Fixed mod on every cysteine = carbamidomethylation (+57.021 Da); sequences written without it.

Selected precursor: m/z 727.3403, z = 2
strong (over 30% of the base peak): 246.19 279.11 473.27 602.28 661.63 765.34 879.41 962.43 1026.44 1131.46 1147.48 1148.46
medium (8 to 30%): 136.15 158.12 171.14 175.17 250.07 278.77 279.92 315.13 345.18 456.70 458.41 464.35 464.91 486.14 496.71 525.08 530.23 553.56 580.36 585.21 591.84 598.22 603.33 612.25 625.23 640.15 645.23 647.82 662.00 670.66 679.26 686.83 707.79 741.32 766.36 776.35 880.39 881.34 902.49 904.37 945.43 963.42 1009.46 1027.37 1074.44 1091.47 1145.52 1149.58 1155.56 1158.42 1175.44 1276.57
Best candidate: LGAGEM(ox)NYEQVAR
Conf.: very strong
Competing matches: none close
Mods: oxidation on M6; Molecular formula: C60H96N18O22S; Precursor error: -0.5 ppm; Intensity explained: 37%; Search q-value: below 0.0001; Protein match: Peptidase M16C associated (Tery_1179, Q116N7); Position in protein: 594-606; Species: Trichodesmium erythraeum; Order taken from the database: L1-G2, A3-G4
What each peak is:
| m/z | ion |
|---|---|
| 175.17 | y1+ |
| 246.19 | y2+ |
| 345.18 | y3+ |
| 473.27 | y4+ |
| 602.28 | y5+ |
| 765.34 | y6+ |
| 879.41 | y7+ |
| 1026.44 | y8+ |
| 1155.56 | y9+ |
| 171.14 | b2+ |
| 1009.46 | y8-NH3+ |
| 1091.47 | b10-H2O+ |
| 136.15 | immonium Y |
| 603.33 | y5+ isotope |
| 766.36 | y6+ isotope |
| 880.39 | y7+ isotope |
| 1027.37 | y8+ isotope |

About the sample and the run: Source species: Trichodesmium erythraeum IMS101. The sample: strain: IMS101. The peptides come from proteins digested with trypsin. Instrument used: Orbitrap Fusion. MS2 resolution: low (0.5 m/z tolerance).